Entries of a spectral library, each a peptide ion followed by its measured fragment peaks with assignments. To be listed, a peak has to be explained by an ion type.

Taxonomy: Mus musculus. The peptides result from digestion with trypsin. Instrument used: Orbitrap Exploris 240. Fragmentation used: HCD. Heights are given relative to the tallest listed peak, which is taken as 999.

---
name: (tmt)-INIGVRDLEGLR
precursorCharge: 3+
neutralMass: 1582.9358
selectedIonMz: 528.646
mz: [112.085, 158.090, 175.116, 230.166, 343.249, 345.219, 421.223, 441.784, 457.290, 474.260, 499.296, 542.377, 555.838, 570.374, 587.342, 620.355, 621.342, 627.393, 648.867, 702.365, 726.459, 841.439, 940.506, 980.561, 997.525]
h: [265, 293, 999, 902, 235, 399, 117, 138, 799, 164, 429, 154, 161, 165, 507, 556, 170, 897, 666, 422, 180, 287, 108, 171, 427]
ann: ["immonium R-NH3", "y1-NH3+", "y1+", "whole tag", "b1+", "y3+", "y7-NH3++", "b6++", "b2+", "y4+", "b7++", "a3+", "b8++", "b3+", "y5+", "b9++", "y11++", "b4+", "b10++", "y6+", "b5+", "y7-NH3+", "y8-NH3+", "b7-NH3+", "y9-NH3+"]
Estimated probability: 0.99

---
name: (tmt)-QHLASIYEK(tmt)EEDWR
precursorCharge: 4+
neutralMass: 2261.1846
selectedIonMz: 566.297
mz: [110.070, 136.074, 159.090, 175.116, 230.166, 248.144, 304.686, 330.230, 340.205, 358.224, 361.193, 374.714, 467.287, 495.281, 692.330, 792.385, 827.899]
h: [999, 237, 145, 270, 510, 72, 106, 86, 86, 206, 534, 94, 142, 542, 78, 68, 73]
ann: ["immonium H", "immonium Y", "immonium W", "y1+", "whole tag", "b2++", "b3++", "a1+", "b4++", "b1+", "y2+", "b5-H2O++", "a2+", "b2+", "y8++", "y10++", "y11++"]
Estimated probability: 0.99

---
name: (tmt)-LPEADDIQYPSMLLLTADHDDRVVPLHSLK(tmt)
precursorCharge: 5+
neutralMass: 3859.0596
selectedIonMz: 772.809
mz: [110.070, 136.074, 167.079, 185.089, 187.068, 201.120, 230.166, 245.127, 298.117, 302.093, 316.127, 332.159, 343.249, 357.224, 376.270, 429.210, 489.351, 528.185, 542.291, 569.340, 576.383, 639.405, 640.377, 644.678, 682.372, 696.918, 713.436, 720.068, 755.399, 822.958, 862.796, 870.425, 915.993, 923.571, 957.505, 966.513, 983.508, 1023.053, 1079.600, 1111.564, 1136.134, 1245.171, 1274.623]
h: [266, 423, 73, 134, 46, 52, 257, 50, 83, 46, 101, 58, 161, 100, 232, 135, 130, 70, 60, 213, 300, 92, 85, 49, 61, 90, 104, 61, 127, 232, 47, 999, 119, 178, 48, 342, 200, 235, 278, 284, 48, 62, 57]
ann: ["immonium H", "immonium Y", "int PS-H2O", "int PS", "int AD", "int SL", "whole tag", "int ML", "int PSM-H2O", "int ADD", "int PSM", "int SML", "b1+", "y4++", "y1+", "int PSML", "y2+", "int PEADD", "int PSMLL", "b3+", "y3+", "y9++", "b4+", "y15+++", "y16+++", "y10++", "y4+", "y17+++", "b5+", "y12++", "y21+++", "b6+", "y14++", "y6+", "y15-H2O++", "y15++", "b7+", "y16++", "y17++", "b8+", "y18++", "y20++", "b9+"]
Estimated probability: 0.99